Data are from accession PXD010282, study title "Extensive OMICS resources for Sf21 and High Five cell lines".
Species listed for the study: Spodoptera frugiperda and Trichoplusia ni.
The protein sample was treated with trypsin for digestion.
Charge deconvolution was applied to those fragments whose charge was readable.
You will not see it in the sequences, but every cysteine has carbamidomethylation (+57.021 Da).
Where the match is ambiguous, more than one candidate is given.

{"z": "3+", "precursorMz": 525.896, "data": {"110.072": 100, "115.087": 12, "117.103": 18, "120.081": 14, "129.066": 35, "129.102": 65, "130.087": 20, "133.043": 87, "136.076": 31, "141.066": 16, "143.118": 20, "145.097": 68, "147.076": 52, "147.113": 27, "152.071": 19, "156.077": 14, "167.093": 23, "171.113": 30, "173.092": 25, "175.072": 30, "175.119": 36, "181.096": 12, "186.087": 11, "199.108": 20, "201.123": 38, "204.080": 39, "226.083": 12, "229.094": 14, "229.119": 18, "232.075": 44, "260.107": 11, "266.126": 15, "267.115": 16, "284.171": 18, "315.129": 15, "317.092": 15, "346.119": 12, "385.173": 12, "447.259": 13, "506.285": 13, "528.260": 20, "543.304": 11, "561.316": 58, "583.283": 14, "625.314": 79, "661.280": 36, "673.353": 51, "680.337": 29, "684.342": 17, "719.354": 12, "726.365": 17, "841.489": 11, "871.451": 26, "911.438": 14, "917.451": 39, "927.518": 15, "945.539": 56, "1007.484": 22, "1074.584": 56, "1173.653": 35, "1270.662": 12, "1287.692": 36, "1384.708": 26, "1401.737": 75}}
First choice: SSCAVCANTPPM(ox)HK, confident, 99%
Modifications: oxidation on M12
Monoisotopic mass: 1574.6640 Da
Share of listed intensity explained: 33%
Bonds covered: 7 of 13
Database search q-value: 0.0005
Protein match: RBR-type E3 ubiquitin transferase (LOC118270334, A0A9R0D6L6)
Measured neutral mass: 1574.666 Da
Fragment matches:
y1 147.113
y2 284.171
y4 528.260
y5 625.314
y6 726.365
y8 911.438
b2 175.072
y1-H2O 129.102
y1-NH3 130.087
y5-CH4SO 561.316
b3-H2O 317.092
a2 147.076
internal-CAN 346.119
immonium H 110.072
immonium C(cam) 133.043